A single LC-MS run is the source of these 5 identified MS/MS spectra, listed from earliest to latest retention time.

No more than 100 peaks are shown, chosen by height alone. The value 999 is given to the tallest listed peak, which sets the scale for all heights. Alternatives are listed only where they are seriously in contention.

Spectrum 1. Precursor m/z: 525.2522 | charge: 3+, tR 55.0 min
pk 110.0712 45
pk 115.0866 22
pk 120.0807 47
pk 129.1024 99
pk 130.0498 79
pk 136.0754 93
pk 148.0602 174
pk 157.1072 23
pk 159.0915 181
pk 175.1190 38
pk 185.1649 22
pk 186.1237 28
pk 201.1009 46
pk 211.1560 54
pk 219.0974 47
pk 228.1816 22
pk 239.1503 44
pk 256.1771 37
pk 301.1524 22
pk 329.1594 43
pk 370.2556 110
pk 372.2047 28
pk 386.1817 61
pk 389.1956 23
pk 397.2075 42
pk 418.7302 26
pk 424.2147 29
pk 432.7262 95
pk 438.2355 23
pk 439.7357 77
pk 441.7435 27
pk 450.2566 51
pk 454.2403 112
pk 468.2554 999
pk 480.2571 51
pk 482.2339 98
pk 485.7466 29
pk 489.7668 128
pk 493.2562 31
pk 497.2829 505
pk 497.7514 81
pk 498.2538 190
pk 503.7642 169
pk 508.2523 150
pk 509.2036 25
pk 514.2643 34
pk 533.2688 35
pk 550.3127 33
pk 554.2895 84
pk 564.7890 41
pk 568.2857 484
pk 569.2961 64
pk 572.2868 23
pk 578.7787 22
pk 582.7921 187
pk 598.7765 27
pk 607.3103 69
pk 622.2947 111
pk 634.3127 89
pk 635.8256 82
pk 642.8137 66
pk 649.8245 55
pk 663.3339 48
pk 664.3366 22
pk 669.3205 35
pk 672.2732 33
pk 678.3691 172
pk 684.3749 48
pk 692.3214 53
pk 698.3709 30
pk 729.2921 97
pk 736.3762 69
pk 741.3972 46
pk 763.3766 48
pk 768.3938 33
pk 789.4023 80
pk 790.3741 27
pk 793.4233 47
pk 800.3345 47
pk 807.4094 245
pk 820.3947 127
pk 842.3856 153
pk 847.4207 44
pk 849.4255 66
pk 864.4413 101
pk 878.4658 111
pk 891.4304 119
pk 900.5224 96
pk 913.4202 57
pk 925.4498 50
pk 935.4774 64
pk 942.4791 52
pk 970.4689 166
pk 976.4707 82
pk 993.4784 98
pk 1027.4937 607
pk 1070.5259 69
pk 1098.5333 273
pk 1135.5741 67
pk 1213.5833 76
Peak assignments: 110.0712 imm. H, 115.0866 a2, 130.0498 y1-H2O, 136.0754 imm. Y, 148.0602 y1, 159.0915 imm. W, 219.0974 y2, 329.1594 b3, 372.2047 WGK internal, 386.1817 b4, 439.7357 b9(2+), 503.7642 b11(2+), 568.2857 b12(2+), 649.8245 b13(2+), 669.3205 b14-H2O(2+), 684.3749 b7, 741.3972 b8, 878.4658 b9, 935.4774 b10, 1135.5741 b12
Match: AAWGKIGGHGAEYGAE
Posterior probability: 99%
Elemental formula: C70H100N20O22
Measured neutral mass: 1572.735 Da

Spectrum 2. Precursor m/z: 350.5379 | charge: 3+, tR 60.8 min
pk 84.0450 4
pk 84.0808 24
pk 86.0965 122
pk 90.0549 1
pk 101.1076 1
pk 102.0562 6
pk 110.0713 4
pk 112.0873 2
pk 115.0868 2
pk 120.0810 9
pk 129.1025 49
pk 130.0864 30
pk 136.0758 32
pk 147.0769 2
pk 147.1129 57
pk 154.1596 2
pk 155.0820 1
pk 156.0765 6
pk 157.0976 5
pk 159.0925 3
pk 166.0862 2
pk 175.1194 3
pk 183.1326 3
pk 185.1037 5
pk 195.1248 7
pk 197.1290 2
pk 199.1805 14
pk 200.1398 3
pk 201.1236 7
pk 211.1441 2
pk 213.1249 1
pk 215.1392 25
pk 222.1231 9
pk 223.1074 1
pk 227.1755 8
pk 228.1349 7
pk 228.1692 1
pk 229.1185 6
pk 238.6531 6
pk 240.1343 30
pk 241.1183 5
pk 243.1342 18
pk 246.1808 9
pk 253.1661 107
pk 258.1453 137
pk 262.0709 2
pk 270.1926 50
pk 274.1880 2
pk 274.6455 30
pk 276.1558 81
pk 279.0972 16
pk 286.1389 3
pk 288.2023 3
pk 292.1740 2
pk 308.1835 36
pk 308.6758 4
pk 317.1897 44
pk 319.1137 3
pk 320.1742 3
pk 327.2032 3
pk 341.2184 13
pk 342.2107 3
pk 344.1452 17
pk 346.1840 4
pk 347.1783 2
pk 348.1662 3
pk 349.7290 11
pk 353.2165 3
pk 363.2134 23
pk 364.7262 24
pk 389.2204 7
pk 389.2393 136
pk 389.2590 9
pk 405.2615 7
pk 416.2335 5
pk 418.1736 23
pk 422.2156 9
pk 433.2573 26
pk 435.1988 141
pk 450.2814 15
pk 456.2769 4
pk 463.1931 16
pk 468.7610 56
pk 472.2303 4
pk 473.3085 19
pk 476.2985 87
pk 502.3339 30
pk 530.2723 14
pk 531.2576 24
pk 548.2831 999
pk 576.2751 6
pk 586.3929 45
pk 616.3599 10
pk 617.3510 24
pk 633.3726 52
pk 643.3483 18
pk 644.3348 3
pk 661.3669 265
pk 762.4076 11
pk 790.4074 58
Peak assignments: 84.0450 imm. E-H2O, 84.0808 imm. K-NH3, 86.0965 imm. L/I, 101.1076 imm. K, 102.0562 imm. E, 112.0873 imm. R-NH3, 129.1025 y1-H2O, 130.0864 y1-NH3, 136.0758 imm. Y, 147.1129 y1, 195.1248 y3(2+), 199.1805 LL-CO internal, 201.1236 DL-CO internal, 215.1392 LE-CO internal, 227.1755 LL internal, 229.1185 DL internal, 243.1342 LE internal, 253.1661 b2-NH3, 258.1453 y2-H2O, 270.1926 b2, 274.6455 b4(2+), 276.1558 y2, 279.0972 YD internal, 320.1742 RY internal, 389.2393 y3, 405.2615 a3, 416.2335 b3-NH3, 433.2573 b3, 435.1988 RYD internal, 468.7610 y7(2+), 530.2723 b4-H2O, 531.2576 b4-NH3, 548.2831 b4, 617.3510 y5, 633.3726 a5, 644.3348 b5-NH3, 661.3669 b5, 762.4076 y6-H2O
Match: IRYDLLEK
Posterior probability: 99%
Elemental formula: C48H80N12O14
Measured neutral mass: 1048.592 Da

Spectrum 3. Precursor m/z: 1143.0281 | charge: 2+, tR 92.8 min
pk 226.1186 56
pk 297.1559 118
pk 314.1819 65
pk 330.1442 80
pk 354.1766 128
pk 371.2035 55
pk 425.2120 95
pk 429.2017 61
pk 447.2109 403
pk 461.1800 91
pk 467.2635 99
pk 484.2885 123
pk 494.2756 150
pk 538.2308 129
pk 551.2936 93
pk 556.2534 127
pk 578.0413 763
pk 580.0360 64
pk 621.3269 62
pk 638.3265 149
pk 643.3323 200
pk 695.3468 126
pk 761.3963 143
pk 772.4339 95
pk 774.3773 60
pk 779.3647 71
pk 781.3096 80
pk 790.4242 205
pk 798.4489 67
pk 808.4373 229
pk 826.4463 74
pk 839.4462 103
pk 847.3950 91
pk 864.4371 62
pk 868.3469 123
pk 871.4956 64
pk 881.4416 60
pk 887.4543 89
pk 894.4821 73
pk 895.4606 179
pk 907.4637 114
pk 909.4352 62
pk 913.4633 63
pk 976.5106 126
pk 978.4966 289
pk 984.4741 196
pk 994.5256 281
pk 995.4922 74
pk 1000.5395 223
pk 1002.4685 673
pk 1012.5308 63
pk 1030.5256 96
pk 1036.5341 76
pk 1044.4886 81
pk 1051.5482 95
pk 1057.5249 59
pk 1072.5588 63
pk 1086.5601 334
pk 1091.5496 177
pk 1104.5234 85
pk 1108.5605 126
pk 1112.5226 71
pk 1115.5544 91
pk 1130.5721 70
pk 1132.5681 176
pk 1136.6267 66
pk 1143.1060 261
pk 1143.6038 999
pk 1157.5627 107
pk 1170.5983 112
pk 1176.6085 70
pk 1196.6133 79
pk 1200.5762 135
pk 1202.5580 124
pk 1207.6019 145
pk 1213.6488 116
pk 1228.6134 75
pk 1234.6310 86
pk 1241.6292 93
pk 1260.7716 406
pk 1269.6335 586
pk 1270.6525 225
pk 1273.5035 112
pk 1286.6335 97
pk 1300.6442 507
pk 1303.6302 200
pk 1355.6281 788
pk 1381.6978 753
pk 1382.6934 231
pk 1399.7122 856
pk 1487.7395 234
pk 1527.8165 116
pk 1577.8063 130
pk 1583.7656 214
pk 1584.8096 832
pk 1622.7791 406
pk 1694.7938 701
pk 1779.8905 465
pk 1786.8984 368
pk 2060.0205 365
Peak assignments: 461.1800 y5-H2O, 494.2756 b7-H2O, 551.2936 b8-H2O, 638.3265 b9-H2O, 695.3468 b10-H2O, 781.3096 y9, 798.4489 a11, 808.4373 b11-H2O, 826.4463 b11, 868.3469 y10, 895.4606 b12-H2O, 913.4633 b12, 994.5256 b13-H2O, 1012.5308 b13, 1051.5482 b14-H2O, 1108.5605 b15-H2O, 1270.6525 b17, 1273.5035 y15, 1399.7122 b18-H2O
Match: GGGGLGLGSGLSVGGSGFSAGSSQGGMS
Posterior probability: 90%
Elemental formula: C92H149N29O37S
Measured neutral mass: 2284.042 Da

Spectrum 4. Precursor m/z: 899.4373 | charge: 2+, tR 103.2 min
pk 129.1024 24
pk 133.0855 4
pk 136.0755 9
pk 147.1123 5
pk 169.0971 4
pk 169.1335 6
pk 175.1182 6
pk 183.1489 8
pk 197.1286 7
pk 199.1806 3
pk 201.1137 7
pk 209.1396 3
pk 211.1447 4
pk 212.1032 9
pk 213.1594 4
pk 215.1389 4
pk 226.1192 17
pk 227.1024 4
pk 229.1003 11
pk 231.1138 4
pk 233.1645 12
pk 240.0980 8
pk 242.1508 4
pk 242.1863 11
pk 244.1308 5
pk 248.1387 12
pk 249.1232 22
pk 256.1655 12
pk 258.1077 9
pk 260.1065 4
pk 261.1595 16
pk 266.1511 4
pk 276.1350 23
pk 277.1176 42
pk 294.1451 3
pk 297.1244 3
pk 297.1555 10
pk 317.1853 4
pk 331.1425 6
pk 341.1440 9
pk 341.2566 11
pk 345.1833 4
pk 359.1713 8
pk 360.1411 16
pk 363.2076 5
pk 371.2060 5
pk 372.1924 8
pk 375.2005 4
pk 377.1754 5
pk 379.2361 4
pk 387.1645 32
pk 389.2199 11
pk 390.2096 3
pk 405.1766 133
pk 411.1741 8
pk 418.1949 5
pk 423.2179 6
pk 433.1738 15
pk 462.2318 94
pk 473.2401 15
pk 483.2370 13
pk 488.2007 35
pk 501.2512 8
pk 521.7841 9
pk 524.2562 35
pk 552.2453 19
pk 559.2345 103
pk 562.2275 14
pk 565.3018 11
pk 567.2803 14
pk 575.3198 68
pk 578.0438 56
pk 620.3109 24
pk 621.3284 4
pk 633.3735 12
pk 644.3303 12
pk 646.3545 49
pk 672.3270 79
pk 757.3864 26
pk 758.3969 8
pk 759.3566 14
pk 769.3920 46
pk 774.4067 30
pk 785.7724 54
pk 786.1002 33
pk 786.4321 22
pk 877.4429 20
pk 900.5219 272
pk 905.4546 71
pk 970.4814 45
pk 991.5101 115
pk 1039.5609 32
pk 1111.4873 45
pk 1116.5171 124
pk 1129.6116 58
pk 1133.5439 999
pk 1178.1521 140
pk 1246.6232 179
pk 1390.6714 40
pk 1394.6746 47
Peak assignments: 129.1024 y1-H2O, 147.1123 y1, 183.1489 LP-CO internal, 211.1447 LP internal, 229.1003 PM internal, 240.0980 EQ-H2O internal, 244.1308 y2-NH3, 248.1387 QF-CO internal, 249.1232 a2, 258.1077 EQ internal, 260.1065 MQ internal, 261.1595 y2, 276.1350 QF internal, 277.1176 b2, 331.1425 MQA internal, 360.1411 PMM internal, 375.2005 y3, 377.1754 a3, 387.1645 b3-H2O, 389.2199 QFL internal, 405.1766 b3, 462.2318 y4, 488.2007 PMMQ internal, 552.2453 b4, 559.2345 PMMQA internal, 567.2803 y10(2+), 575.3198 y5, 646.3545 y6, 757.3864 y7-NH3, 774.4067 y7, 905.4546 y8, 1116.5171 y10-NH3, 1133.5439 y10, 1246.6232 y11
Match: FEQFLPMMQAISNNK
Posterior probability: 99%
Elemental formula: C80H124N20O23S2
Measured neutral mass: 1796.860 Da

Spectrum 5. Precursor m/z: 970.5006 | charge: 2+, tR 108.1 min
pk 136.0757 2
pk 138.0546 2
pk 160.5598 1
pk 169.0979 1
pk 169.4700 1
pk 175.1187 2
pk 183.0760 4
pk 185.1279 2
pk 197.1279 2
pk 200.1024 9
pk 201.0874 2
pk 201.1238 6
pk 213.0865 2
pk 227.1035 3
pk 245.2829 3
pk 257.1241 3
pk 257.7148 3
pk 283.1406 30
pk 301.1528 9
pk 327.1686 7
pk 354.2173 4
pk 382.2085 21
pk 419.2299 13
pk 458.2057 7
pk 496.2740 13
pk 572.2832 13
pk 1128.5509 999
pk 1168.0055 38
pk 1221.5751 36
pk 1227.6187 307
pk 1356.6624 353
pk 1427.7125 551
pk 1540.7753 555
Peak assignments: 136.0757 imm. Y, 175.1187 y1, 183.0760 b2-NH3, 185.1279 LA internal, 197.1279 VP internal, 200.1024 b2, 201.0874 AE internal, 201.1238 TV internal, 283.1406 b3-H2O, 301.1528 b3, 327.1686 PTQ internal, 382.2085 b4-H2O, 458.2057 PTQM internal, 496.2740 b5-NH3, 572.2832 y4, 1128.5509 y9, 1227.6187 y10, 1356.6624 y11, 1540.7753 y13
Match: AQTVLAEVPTQMVSYFR
Posterior probability: 90%
Elemental formula: C87H138N22O26S
Measured neutral mass: 1938.987 Da

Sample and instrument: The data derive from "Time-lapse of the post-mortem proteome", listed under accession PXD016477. In terms of species, the sample is from Mus musculus. This study follows the proteome of the mouse mandible (dentary) through post-mortem time to see which cellular pathways persist or change after death. Dentaries from adult male mice kept at 21 °C after death were collected at 1, 3, 6, 24, 96, 168 and 720 h post-mortem, with three or four dentaries per time point, and compared by label-free spectral counting. Conditions of this sample: strain: CBB6F1; material: mandible (dentary); genotype: wild type; treatment: post-mortem at 21 °C; time: 24 h post-mortem. Proteins were digested with trypsin. Instrument: Q Exactive.